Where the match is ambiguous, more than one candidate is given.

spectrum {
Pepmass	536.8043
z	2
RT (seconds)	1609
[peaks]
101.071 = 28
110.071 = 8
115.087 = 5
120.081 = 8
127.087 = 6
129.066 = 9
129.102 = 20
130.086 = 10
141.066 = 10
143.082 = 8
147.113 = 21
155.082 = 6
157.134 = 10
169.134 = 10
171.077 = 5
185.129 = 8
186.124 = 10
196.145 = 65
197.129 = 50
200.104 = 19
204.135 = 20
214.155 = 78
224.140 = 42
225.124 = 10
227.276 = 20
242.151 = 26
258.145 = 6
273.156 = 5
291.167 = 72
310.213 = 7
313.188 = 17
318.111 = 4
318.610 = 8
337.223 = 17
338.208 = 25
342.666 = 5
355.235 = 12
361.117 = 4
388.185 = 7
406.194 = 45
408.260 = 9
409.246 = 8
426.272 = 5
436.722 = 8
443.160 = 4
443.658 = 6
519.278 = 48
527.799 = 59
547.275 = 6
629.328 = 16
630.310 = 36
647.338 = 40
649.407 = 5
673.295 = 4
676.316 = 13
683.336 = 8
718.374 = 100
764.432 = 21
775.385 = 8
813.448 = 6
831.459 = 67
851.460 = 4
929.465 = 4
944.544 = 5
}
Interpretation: QLLAQLDSGK
Reliability: firm, 99%
Runners-up: n/a
Modifications: none; Calculated monoisotopic mass: 1071.5924 Da; Precursor mass error: +1.5 ppm; Matched intensity: 75%; Bond coverage: 9 of 9; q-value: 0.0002; Observed mass: 1071.594 Da; Termini: one end was not made by the enzyme
Assigned peaks: {"y1": 147.11, "y2": 204.14, "y3": 291.17, "y4": 406.19, "y5": 519.28, "y6": 647.34, "y7": 718.37, "y8": 831.46, "y9": 944.54, "b2": 242.15, "b3": 355.24, "b4": 426.27, "y1-H2O": 129.10, "y1-NH3": 130.09, "y2-H2O": 186.12, "y3-H2O": 273.16, "y4-H2O": 388.19, "y6-H2O": 629.33, "y6-NH3": 630.31, "y8-H2O": 813.45, "b2-H2O": 224.14, "b2-NH3": 225.12, "b3-H2O": 337.22, "b3-NH3": 338.21, "b4-H2O": 408.26, "b4-NH3": 409.25, "b6-H2O": 649.41, "b7-H2O": 764.43, "b8-H2O": 851.46, "a1": 101.07, "a2": 214.16, "precursor-H2O++": 527.80, "int. LA-CO": 157.13, "int. LA": 185.13, "int. AQ": 200.10, "int. LAQ": 313.19}

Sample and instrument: The digesting enzyme was trypsin. The method of fragmentation was HCD.